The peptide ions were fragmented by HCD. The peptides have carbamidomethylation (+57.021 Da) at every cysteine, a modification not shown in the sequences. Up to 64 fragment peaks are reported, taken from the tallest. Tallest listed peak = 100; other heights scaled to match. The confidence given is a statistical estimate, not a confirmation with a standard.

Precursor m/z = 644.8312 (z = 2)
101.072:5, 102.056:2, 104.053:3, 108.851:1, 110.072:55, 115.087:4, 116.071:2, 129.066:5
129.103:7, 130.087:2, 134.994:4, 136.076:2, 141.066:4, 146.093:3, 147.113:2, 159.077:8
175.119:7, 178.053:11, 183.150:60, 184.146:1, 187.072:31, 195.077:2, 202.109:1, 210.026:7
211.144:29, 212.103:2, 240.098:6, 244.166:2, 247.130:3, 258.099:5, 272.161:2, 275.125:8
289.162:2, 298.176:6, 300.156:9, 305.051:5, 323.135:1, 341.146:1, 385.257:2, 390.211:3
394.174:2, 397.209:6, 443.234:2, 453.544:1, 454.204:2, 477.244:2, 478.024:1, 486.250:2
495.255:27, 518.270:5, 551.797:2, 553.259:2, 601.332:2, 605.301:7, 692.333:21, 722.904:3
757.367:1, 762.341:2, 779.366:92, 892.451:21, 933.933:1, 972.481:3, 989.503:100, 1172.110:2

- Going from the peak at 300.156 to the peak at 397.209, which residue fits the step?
  gap=97.053; residue=proline (P); residue mass=97.053

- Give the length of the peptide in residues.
  The peptide has 12 residues.

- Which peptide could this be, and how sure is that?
  GEIPISSSQTNR
Estimated probability: 0.99

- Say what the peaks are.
  - 989.50: y9
- 779.37: y7
- 183.15: internal-IP-CO
- 187.07: b2
- 211.14: internal-IP
- 495.26: y9²⁺
- 892.45: y8
- 692.33: y6
- 300.16: b3
- 159.08: a2
- 605.30: y5
- 175.12: y1
- 298.18: internal-PIS
- 397.21: b4
- 101.07: immonium Q
- 518.27: y4
- 972.48: y9-NH3
- 390.21: y3
- 486.25: y9-H2O²⁺
- 762.34: y7-NH3
- 289.16: y2
- 272.16: a3
- 551.80: y10²⁺
- 102.06: immonium E

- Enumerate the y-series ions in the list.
  y1, y2, y3, y4, y5, y6, y7, y8, y9 and y10.